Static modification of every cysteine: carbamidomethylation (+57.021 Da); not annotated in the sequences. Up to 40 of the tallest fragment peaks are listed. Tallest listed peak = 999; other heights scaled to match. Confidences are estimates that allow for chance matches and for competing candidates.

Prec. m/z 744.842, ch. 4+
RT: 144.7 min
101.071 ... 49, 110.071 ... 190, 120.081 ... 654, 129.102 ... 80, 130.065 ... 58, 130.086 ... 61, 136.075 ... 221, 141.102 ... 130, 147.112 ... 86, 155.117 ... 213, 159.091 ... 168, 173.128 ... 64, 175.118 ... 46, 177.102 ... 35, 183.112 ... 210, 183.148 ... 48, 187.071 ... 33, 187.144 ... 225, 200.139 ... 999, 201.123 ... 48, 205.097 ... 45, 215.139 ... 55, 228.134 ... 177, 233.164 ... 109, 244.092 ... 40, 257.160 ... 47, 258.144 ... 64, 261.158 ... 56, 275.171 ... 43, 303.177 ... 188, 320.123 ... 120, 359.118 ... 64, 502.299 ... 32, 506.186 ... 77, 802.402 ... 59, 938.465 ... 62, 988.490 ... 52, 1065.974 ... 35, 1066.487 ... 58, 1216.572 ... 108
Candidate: NIFGDADIYFGSHHWPMWGQDNIQK
Estimated confidence: 90%
Elemental formula: C137H186N36O38S; Matched intensity: 71%; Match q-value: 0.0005; Order taken from the database: N1-I2, F3-I8, Y9-W15, P16-M17, G19-D21, N22-I23
Ions assigned: 101.071: imm Q | 110.071: imm H | 120.081: imm F | 129.102: y1-H2O | 130.086: y1-NH3 | 136.075: imm Y | 147.112: y1 | 159.091: imm W | 177.102: FG-CO internal | 187.071: DA internal | 200.139: a2 | 205.097: FG internal | 228.134: b2 | 233.164: IF-CO internal | 244.092: QD internal | 257.160: y2-H2O | 258.144: y2-NH3 | 261.158: IF internal | 275.171: y2 | 320.123: FGD internal | 359.118: GDAD internal | 502.299: y4 | 802.402: y7 | 988.490: y8 | 1065.974: y17^2 | 1216.572: y10

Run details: The protease used was trypsin. How were the spectra acquired? On Q Exactive, using HCD.